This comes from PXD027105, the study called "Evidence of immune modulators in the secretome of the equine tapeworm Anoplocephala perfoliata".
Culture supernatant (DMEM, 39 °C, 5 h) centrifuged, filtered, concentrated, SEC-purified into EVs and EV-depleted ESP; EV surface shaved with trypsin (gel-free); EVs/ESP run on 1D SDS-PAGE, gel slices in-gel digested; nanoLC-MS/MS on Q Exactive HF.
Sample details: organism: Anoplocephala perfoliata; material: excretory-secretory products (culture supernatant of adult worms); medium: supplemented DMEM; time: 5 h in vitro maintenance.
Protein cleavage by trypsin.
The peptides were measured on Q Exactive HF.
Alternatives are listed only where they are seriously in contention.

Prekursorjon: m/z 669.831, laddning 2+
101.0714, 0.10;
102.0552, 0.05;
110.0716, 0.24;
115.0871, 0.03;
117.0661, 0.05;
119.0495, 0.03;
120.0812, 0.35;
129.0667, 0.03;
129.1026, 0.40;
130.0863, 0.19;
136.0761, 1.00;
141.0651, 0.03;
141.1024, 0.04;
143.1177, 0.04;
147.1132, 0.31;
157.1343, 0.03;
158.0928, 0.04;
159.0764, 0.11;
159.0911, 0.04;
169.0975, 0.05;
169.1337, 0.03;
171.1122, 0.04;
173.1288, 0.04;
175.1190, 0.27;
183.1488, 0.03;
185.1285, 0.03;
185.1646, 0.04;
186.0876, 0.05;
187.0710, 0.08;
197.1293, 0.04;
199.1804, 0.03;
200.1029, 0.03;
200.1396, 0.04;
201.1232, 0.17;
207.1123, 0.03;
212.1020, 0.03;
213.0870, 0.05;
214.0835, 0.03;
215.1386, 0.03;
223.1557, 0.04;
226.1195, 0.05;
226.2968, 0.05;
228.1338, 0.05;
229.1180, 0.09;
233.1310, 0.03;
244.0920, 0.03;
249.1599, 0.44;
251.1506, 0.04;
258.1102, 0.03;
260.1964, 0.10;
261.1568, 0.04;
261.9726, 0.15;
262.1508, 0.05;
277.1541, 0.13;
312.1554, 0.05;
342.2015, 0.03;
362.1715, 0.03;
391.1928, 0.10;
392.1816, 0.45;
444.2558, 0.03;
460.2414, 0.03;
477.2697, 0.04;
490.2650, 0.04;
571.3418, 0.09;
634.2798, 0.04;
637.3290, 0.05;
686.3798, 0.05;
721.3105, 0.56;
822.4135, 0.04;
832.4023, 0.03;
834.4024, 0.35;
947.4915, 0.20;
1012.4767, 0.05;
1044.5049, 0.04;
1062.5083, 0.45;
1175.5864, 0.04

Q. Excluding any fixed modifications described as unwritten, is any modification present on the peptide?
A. Modifications to report: none.

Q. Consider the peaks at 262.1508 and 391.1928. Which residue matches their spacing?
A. The gap is 129.0420, which matches glutamate (E), residue mass 129.0426.

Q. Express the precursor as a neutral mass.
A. Multiplying (m/z − 1.00728) by 2 gives a neutral mass of 1337.647 Da.

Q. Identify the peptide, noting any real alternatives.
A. YLDLISNEESR
Confidence: 0.99

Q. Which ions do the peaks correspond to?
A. 175.1190 -> y1 | 262.1508 -> y2 | 391.1928 -> y3 | 634.2798 -> y5 | 721.3105 -> y6 | 834.4024 -> y7 | 1062.5083 -> y9 | 1175.5864 -> y10 | 277.1541 -> b2 | 392.1816 -> b3 | 158.0928 -> y1-NH3 | 1044.5049 -> y9-H2O | 249.1599 -> a2 | 173.1288 -> int IS-CO | 201.1232 -> int IS | 229.1180 -> int LD | 244.0920 -> int NE | 342.2015 -> int LDL | 102.0552 -> immonium E | 136.0761 -> immonium Y

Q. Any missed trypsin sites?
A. Missed sites: 0.

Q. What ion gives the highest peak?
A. The peak at m/z 136.0761 comes from immonium Y, that is, the immonium ion of tyrosine.